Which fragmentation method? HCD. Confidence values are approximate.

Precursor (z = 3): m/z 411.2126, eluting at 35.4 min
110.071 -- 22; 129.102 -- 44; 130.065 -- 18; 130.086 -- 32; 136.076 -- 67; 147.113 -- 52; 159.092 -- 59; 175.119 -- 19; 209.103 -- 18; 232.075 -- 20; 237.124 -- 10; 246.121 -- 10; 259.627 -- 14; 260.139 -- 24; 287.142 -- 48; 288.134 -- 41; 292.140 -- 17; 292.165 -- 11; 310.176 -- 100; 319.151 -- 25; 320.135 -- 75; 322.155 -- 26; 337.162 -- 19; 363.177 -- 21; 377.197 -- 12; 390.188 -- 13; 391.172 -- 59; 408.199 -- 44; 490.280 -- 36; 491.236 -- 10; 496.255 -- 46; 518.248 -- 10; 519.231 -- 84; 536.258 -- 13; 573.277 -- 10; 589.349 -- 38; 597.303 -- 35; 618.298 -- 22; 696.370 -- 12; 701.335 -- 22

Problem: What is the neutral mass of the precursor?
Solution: A neutral mass of 1230.616 Da follows from (m/z − 1.00728) × 3.

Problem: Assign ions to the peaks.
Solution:
| m/z | ion |
|---|---|
| 110.071 | imm. H |
| 129.102 | y1-H2O |
| 130.086 | y1-NH3 |
| 136.076 | imm. Y |
| 147.113 | y1 |
| 159.092 | imm. W |
| 209.103 | int AH |
| 259.627 | b5-H2O(2+) |
| 260.139 | int TW-CO |
| 288.134 | int TW |
| 292.165 | y2-H2O |
| 310.176 | y2 |
| 319.151 | b3-H2O |
| 320.135 | b3-NH3 |
| 337.162 | b3 |
| 390.188 | b4-H2O |
| 391.172 | b4-NH3 |
| 408.199 | b4 |
| 496.255 | y3 |
| 518.248 | b5-H2O |
| 519.231 | b5-NH3 |
| 536.258 | b5 |
| 597.303 | y4 |
| 618.298 | b6-NH3 |
| 696.370 | y5 |

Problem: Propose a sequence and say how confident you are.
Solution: QAHAQVTWYK (near certain, 99%)

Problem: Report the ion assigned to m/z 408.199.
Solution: The ion observed at m/z 408.199 is b4. It represents the first 4 residues (QAHA), charge 1+.